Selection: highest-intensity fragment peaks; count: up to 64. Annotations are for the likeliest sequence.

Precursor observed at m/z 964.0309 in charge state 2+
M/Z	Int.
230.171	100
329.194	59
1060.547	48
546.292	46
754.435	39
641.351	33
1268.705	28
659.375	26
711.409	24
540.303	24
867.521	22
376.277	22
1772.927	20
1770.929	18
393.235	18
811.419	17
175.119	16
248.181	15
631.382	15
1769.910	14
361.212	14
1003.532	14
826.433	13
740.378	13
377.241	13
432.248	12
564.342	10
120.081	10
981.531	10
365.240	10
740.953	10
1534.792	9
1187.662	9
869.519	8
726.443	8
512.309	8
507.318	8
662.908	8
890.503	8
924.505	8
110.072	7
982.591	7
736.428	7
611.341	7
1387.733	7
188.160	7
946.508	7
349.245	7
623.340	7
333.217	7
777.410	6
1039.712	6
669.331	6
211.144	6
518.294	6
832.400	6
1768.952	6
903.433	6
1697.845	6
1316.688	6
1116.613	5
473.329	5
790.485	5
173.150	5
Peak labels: 110.072 H immonium | 120.081 F immonium | 230.171 whole tag | 349.245 a1 | 376.277 y1 | 377.241 b1 | 507.318 y2 | 512.309 a2 | 540.303 b2 | 564.342 y3 | 623.340 b3-H2O | 641.351 b3 | 711.409 y4 | 726.443 a4 | 736.428 b4-H2O | 754.435 b4 | 826.433 y5 | 867.521 b5 | 1060.547 y7 | 1268.705 y9-H2O
Best hit: [TMT6plex]-FYTLIPHDFGMK[TMT6plex] (99%)
Mods: a TMT 6/10/11-plex tag on the N-terminus and a TMT 6/10/11-plex tag on K12
Molecular formula: C87[13C]8H141N17[15N]2O21S
Calculated mass: 1926.0479 Da
Mass error: -0.3 ppm
Explained intensity: 46%
Cleavages seen: 10 of 11

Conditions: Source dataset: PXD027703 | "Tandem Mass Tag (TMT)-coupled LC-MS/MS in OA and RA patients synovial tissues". The sample is from Homo sapiens. Experimental condition: run type: fraction series; material: synovial tissue; mixed groups: rheumatoid arthritis pools and osteoarthritis pools; extract: high pH reversed-phase peptide fraction. The enzyme used for digestion was trypsin. Recorded with HCD fragmentation (instrument: Q Exactive).